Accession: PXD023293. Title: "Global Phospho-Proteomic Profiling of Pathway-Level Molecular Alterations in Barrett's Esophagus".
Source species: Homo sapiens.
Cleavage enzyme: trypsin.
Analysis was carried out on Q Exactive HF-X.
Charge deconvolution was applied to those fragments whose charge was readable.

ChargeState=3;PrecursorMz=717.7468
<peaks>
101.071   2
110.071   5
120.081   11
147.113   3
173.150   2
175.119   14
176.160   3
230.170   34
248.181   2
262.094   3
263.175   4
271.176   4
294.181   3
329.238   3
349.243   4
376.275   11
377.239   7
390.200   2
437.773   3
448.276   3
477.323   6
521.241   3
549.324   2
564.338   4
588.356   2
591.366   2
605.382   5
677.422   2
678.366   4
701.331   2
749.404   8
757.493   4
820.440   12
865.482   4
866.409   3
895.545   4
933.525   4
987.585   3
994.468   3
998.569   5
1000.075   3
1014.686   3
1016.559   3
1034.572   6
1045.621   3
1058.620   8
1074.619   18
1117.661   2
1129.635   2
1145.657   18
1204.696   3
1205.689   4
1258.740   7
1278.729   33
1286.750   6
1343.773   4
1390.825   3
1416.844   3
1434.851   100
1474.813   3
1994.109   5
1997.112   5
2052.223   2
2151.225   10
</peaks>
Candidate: (tmt)-VIK(tmt)GWEDGMLGMK(tmt)
Posterior probability: 90%
Modifications: a TMT 6/10/11-plex tag on the N-terminus, a TMT 6/10/11-plex tag on K3 and a TMT 6/10/11-plex tag on K13
Monoisotopic mass: 2150.2200 Da
Backbone bonds with an ion: 6 of 12
Source protein: FK506-binding protein 15 (FKBP15, Q5T1M5)
Precursor neutral mass: 2150.219 Da
Order not fixed by the main ion series: I2-D7, G11-M12
Fragment ions: 230.170 [whole tag] | 329.238 [b1] | 376.275 [y1] | 564.338 [y3] | 677.422 [y4] | 865.482 [y6] | 1286.750 [b7] | 1343.773 [b8] | 1474.813 [b9] | 2151.225 [parent]